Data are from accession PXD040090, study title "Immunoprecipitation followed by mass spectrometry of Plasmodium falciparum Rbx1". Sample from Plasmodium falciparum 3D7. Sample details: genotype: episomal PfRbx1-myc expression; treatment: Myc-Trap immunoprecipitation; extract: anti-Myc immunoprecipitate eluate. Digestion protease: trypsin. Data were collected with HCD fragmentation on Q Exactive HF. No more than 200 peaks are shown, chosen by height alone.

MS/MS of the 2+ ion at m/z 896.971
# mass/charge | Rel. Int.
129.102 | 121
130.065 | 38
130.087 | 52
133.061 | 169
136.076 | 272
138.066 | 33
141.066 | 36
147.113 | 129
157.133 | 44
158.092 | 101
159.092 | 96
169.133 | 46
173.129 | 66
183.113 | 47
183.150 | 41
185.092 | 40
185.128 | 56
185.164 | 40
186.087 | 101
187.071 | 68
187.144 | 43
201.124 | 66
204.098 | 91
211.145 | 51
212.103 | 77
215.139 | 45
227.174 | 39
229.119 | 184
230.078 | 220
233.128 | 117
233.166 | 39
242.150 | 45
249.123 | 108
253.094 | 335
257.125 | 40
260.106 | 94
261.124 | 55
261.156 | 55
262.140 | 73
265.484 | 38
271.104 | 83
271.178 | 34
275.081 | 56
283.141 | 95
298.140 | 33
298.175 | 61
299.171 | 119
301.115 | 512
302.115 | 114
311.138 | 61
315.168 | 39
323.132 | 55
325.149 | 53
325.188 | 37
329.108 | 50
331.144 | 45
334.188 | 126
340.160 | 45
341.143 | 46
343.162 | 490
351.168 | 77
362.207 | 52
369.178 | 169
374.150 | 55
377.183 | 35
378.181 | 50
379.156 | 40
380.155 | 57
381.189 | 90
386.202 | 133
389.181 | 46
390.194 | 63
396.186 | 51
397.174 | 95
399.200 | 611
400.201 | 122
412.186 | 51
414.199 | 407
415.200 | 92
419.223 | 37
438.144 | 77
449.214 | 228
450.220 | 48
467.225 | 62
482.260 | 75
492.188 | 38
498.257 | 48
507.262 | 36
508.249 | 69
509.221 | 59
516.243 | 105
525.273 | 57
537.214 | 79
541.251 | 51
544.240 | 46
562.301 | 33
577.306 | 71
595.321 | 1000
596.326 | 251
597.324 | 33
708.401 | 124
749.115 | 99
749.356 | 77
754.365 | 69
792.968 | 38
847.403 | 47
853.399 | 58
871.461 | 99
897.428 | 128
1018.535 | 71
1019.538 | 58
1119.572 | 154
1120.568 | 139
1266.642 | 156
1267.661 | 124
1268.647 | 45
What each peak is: y1-18 = 129.102; y1-17 = 130.087; Y immonium = 136.076; y1 = 147.113; int. AL-28 = 157.133; int. NA-28 = 158.092; int. LP-28 = 183.150; int. AL = 185.128; int. NA = 186.087; a2 = 201.124; int. LP = 211.145; b2 = 229.119; int. DN = 230.078; int. FT = 249.123; int. HD = 253.094; y2 = 262.140; int. NAL = 299.171; int. DNA = 301.115; int. DNA+i = 302.115; int. FY = 311.138; a3 = 315.168; b3-18 = 325.149; int. PVH = 334.188; b3 = 343.162; int. LFT = 362.207; y3-18 = 381.189; a4 = 386.202; b4-18 = 396.186; b4-17 = 397.174; y3 = 399.200; y3+i = 400.201; int. TFY = 412.186; b4 = 414.199; b4+i = 415.200; int. PVHD = 449.214; int. PVHD+i = 450.220; int. TFYL = 525.273; y5-18 = 577.306; y5 = 595.321; y5+i = 596.326; y5+2i = 597.324; y6 = 708.401; y7 = 871.461; y8 = 1018.535; y8+i = 1019.538; y9 = 1119.572; y9+i = 1120.568; y10 = 1266.642
Best hit: IDNALFTFYLPVHDK [99%]
Formula: C86H125N19O23; Calculated mass: 1791.9196 Da; Matched intensity: 65%; Cleavages seen: 12 of 14; Protein match: Plasmepsin IV (PMIV, Q8IM16); Location: 270-284; Observed mass: 1791.927 Da